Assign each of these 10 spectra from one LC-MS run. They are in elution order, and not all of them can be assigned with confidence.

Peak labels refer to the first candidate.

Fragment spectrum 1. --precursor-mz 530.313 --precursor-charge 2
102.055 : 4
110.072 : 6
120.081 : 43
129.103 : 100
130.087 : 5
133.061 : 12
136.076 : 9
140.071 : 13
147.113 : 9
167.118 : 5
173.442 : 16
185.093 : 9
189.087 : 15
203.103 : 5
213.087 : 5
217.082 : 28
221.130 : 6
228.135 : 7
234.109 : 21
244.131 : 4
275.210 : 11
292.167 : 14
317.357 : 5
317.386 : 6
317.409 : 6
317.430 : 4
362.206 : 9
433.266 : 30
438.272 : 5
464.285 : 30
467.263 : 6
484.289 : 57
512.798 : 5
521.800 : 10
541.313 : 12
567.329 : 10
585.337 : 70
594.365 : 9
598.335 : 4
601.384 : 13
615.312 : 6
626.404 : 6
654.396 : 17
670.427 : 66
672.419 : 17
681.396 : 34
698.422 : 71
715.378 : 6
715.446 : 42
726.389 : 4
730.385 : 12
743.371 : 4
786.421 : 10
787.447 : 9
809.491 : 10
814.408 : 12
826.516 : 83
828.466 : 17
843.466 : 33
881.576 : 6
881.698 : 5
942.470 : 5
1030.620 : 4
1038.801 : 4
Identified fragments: none made
First choice: unassigned
Measured neutral mass: 1058.611 Da

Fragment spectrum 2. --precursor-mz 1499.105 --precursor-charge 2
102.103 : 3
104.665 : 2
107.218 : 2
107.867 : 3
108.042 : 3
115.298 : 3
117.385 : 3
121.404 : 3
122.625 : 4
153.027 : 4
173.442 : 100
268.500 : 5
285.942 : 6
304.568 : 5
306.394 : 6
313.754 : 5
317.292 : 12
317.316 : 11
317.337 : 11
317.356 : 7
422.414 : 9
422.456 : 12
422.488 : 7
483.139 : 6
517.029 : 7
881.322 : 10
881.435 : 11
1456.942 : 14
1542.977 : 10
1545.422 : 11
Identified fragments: none made
First choice: unassigned
Measured neutral mass: 2996.195 Da

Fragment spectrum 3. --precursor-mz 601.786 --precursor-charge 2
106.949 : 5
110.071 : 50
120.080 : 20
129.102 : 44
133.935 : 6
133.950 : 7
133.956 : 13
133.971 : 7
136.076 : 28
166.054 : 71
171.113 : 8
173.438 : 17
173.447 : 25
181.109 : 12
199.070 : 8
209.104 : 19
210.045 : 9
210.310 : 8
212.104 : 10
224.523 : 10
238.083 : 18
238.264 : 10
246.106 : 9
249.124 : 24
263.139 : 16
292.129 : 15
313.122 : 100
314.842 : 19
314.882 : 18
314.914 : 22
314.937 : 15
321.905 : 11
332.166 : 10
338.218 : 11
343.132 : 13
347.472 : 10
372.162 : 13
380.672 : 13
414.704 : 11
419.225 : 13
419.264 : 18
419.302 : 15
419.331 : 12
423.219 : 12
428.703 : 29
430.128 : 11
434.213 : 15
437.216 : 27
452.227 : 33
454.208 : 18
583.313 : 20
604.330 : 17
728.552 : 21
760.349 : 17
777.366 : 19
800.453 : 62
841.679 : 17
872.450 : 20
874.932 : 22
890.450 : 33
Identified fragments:
166.054	y1
313.122	y2
209.104	b2
452.227	b4
332.166	b6²⁺
777.366	b7
890.450	b8
249.124	y2-CH4SO
434.213	b4-H2O
380.672	b7-NH3²⁺
437.216	b8-NH3²⁺
181.109	a2
110.071	immonium H
120.080	immonium F
First choice: HAKDPNNLFM(+15.99)
Confidence: 95%
Bonds covered: 6 of 9; Measured neutral mass: 1201.557 Da; Stretches of unproven order: H1-A2, K3-D4, P5-N6

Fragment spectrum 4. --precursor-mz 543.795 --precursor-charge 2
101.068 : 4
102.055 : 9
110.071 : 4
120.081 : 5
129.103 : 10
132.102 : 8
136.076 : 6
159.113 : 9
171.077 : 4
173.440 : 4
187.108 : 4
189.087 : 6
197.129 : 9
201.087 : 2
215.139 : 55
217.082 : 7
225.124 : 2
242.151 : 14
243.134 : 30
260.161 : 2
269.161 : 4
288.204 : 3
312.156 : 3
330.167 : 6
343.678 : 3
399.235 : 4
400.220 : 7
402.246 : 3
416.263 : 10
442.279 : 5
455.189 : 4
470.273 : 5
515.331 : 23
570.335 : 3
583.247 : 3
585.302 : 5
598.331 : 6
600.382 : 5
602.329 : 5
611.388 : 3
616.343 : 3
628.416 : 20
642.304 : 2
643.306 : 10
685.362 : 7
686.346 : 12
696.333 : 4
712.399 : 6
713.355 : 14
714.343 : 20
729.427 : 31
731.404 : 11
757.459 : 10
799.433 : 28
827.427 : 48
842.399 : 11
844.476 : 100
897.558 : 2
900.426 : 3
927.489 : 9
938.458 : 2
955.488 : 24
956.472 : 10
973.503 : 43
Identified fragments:
132.102	y1
260.161	y2
600.382	y5
729.427	y6
973.503	y8
243.134	b2
643.306	b5
714.343	b6
827.427	b7
955.488	b8
242.151	y2-H2O
712.399	y6-NH3
956.472	y8-NH3
225.124	b2-H2O
696.333	b6-H2O
938.458	b8-NH3
215.139	a2
330.167	a3
686.346	a6
799.433	a7
927.489	a8
470.273	int. ERAL
102.055	immonium E
First choice: LEDERALQL
Confidence: 99%
Bonds covered: 8 of 8; Measured neutral mass: 1085.575 Da; Stretches of unproven order: none
Further peaks fit a co-eluting peptide: LESELVQRI, 2+, precursor 543.81. Ions: y2 288.204, y3 416.263, y4 515.331, y5 628.416, y6 757.459

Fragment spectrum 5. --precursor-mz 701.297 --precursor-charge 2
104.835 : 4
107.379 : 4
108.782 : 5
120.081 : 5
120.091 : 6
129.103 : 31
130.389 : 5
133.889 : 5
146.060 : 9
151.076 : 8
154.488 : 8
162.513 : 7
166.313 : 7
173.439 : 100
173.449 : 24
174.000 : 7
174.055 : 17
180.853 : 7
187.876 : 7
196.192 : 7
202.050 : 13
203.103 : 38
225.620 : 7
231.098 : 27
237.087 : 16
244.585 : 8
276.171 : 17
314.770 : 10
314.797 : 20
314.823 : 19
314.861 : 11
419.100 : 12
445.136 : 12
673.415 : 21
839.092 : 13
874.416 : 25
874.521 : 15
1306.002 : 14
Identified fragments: none made
First choice: not identified
Measured neutral mass: 1400.579 Da

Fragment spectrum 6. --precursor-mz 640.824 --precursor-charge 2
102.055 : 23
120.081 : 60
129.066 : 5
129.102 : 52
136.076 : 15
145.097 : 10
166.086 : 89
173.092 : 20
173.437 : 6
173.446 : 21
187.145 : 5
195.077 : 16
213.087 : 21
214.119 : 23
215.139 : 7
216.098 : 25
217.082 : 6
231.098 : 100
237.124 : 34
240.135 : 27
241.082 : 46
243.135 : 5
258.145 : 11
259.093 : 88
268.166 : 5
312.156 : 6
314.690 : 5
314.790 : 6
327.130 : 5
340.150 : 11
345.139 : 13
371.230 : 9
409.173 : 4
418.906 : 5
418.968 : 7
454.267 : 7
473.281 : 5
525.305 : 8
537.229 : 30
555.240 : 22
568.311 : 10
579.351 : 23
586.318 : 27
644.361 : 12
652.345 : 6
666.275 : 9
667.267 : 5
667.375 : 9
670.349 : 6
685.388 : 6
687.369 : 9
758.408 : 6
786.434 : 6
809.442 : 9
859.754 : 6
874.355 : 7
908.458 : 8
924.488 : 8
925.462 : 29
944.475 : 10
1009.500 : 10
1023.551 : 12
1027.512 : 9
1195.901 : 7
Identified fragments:
166.086	y1
237.124	y2
579.351	y5
809.442	y7
259.093	b2
241.082	b2-H2O
340.150	b3-H2O
555.240	b5-H2O
925.462	b8-H2O
102.055	a1
231.098	a2
145.097	int. TA-CO
173.092	int. TA
187.145	int. LT-CO
214.119	int. VN
215.139	int. LT
216.098	int. NT
240.135	int. EK-H2O
258.145	int. EK
327.130	int. NTE-H2O
345.139	int. NTE
371.230	int. EKL
120.081	immonium F
First choice: EEVNTEKLTAF
Confidence: 95%
Bonds covered: 5 of 10; Measured neutral mass: 1279.633 Da; Stretches of unproven order: V3-N4, T5-E6, K7-T9

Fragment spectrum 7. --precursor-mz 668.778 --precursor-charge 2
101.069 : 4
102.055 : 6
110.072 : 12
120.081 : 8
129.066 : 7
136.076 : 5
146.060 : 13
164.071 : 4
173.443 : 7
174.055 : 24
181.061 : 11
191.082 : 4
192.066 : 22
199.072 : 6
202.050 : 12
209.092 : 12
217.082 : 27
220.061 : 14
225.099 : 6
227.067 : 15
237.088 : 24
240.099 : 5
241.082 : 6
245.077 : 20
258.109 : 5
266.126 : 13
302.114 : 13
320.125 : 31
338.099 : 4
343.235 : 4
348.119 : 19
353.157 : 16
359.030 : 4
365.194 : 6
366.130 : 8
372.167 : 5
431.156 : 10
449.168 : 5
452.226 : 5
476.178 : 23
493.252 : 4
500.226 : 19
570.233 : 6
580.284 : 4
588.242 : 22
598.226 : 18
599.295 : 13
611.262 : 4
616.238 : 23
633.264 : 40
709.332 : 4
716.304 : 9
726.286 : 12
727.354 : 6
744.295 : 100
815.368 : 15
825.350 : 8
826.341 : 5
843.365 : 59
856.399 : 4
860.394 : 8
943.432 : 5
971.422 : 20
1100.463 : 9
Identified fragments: none made
First choice: unassigned
Measured neutral mass: 1335.541 Da

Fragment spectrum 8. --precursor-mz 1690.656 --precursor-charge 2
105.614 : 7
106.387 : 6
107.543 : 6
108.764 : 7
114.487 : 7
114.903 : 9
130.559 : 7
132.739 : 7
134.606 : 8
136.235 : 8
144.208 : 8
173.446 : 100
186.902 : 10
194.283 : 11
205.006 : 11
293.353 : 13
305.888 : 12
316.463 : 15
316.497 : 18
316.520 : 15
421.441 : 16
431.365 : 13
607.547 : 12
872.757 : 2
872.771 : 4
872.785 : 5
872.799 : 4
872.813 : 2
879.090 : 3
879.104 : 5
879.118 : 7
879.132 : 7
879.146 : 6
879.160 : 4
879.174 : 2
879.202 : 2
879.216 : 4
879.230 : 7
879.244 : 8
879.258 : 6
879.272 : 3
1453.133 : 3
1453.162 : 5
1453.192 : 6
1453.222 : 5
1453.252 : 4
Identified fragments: none made
First choice: no peptide assigned
Measured neutral mass: 3379.297 Da

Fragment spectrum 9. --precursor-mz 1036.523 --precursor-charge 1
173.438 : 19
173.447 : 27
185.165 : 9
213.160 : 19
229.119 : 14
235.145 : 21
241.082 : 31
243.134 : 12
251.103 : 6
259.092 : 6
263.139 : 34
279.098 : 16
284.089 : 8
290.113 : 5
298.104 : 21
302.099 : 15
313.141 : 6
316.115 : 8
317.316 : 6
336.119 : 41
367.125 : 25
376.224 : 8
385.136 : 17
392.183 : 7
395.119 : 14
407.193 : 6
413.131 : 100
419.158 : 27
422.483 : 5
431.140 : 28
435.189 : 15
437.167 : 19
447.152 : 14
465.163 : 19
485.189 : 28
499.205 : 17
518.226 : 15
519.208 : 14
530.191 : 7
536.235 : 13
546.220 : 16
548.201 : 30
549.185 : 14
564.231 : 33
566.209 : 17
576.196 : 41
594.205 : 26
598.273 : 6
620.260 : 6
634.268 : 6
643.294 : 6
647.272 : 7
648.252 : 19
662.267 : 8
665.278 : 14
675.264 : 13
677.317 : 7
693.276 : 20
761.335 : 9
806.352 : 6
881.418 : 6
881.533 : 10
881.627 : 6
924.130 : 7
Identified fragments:
259.092	b2
316.115	b3
431.140	b4
594.205	b5
693.276	b6
806.352	b7
213.160	y2-H2O
413.131	b4-H2O
576.196	b5-H2O
675.264	b6-H2O
566.209	a5
665.278	a6
284.089	int. EGD-H2O
302.099	int. EGD
336.119	int. GDY
376.224	int. YVL
435.189	int. GDYV
465.163	int. EGDY
First choice: EEGDYVLVL
Confidence: 95%
Bonds covered: 6 of 8; Measured neutral mass: 1035.516 Da; Stretches of unproven order: V8-L9

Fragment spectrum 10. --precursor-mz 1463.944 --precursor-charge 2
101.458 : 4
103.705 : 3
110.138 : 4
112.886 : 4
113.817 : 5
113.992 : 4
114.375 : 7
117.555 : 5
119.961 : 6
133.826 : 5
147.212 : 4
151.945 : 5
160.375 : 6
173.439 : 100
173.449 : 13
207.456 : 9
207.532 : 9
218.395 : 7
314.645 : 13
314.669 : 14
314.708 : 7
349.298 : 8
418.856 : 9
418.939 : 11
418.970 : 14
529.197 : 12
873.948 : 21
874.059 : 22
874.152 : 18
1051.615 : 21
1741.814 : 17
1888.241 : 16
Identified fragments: none made
First choice: none found
Measured neutral mass: 2925.873 Da

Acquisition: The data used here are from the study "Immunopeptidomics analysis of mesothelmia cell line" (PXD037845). This sample is of Homo sapiens origin. Peptides analyzed as is, no protease digest. Measured on Orbitrap Fusion.